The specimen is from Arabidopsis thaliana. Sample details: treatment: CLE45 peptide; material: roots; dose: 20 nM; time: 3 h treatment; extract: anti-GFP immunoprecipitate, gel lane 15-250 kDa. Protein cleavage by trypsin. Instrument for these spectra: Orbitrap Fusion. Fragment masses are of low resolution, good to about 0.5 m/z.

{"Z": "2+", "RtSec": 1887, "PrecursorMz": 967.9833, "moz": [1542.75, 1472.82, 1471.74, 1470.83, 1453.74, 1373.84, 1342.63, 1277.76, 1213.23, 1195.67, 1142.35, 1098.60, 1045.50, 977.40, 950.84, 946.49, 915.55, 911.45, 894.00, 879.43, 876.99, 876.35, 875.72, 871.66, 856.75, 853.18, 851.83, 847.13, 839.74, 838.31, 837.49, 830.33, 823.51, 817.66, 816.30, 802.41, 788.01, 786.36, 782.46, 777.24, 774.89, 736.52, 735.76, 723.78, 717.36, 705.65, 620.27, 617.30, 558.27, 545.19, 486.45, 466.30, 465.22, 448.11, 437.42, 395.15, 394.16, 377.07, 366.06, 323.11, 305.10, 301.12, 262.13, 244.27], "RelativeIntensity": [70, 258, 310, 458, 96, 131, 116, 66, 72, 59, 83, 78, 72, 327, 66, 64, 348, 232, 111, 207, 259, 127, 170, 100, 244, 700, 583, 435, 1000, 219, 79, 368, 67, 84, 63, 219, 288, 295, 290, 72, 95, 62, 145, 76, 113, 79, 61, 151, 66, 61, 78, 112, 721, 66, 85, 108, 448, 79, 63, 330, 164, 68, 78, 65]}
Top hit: GQHAAPPGSSVETVNENLK
Confidence: 99%
Molecular formula: C81H131N25O30; Mass error: +1.4 ppm; Bond coverage: 9 of 18; Residues the ladder does not order: G1-Q2, P7-S10, E12-V14, N15-N17, L18-K19
Matched peaks: b(3)-H2O (305.10), b(3) (323.11), a(4) (366.06), b(4)-NH3 (377.07), b(4) (394.16), b(4) M+1 (395.15), b(5)-NH3 (448.11), b(5) (465.22), b(5) M+1 (466.30), b(6)-NH3 (545.19), y(5) (617.30), y(14)(2+) (735.76), b(9)-NH3 (786.36), b(17)(2+) (838.31), y(17)(2+) (875.72), y(8) (946.49), y(9) (1045.50), y(13) (1373.84), y(14)-NH3 (1453.74), y(14) (1470.83), y(14) M+1 (1471.74)